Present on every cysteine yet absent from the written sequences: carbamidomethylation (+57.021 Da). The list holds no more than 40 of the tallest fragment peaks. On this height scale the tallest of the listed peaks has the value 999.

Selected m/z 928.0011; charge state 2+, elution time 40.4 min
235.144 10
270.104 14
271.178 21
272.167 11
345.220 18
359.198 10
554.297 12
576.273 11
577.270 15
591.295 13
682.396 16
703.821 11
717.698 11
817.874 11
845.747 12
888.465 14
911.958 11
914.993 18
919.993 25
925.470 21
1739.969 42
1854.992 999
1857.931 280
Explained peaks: 271.178: y2-NH3, 345.220: y3, 888.465: y8, 1739.969: y16, 1854.992: precursor
Rank 1: DIAPMLGLRPPYGEGIR
P(correct): 60%
Lower-ranked matches: something unlisted (40%)

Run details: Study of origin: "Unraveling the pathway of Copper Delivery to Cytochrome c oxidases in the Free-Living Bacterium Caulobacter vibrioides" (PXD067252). The biological source of the sample is Caulobacter vibrioides NA1000. Conditions of this sample: strain: NA1000; material: whole cells. The digest was prepared with trypsin. For these measurements the instrument was timsTOF Pro.